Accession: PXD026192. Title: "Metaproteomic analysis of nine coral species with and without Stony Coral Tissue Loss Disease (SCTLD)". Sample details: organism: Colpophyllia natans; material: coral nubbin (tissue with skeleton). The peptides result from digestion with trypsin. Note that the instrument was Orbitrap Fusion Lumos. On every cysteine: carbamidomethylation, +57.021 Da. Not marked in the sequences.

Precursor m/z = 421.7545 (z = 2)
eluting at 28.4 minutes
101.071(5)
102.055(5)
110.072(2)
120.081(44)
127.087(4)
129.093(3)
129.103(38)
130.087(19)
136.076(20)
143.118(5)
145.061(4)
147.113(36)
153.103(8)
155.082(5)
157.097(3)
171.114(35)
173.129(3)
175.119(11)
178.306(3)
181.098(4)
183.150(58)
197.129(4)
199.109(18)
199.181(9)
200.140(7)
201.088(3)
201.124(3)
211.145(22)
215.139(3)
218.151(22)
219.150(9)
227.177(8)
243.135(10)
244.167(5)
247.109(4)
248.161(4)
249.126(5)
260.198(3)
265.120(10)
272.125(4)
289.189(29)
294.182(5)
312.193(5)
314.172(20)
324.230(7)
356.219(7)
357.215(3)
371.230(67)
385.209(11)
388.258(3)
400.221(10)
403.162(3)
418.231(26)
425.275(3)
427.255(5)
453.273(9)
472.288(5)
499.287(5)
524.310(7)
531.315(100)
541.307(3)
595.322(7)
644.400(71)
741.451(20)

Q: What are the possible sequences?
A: TPILEAAK (confidence 0.99)

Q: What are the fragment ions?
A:
102.06	imm(E)
129.10	y1-H2O
130.09	y1-NH3
147.11	y1
171.11	a2
181.10	b2-H2O
183.15	int(PI-CO)
199.11	b2
199.18	int(IL-CO)
200.14	y2-H2O
201.09	int(EA)
201.12	y2-NH3
211.15	int(PI)
215.14	int(LE-CO)
218.15	y2
227.18	int(IL)
243.14	int(LE)
272.13	int(EAA)
289.19	y3
294.18	b3-H2O
312.19	b3
314.17	int(LEA)
324.23	int(PIL)
356.22	int(ILE)
371.23	y7^2+
385.21	int(LEAA)
400.22	y4-H2O
418.23	y4
425.28	b4
427.26	int(ILEA)
453.27	int(PILE)
524.31	int(PILEA)
531.32	y5
644.40	y6
741.45	y7

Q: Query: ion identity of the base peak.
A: The identity of the m/z 531.315 peak is y5: the last 5 residues (LEAAK), charge 1+.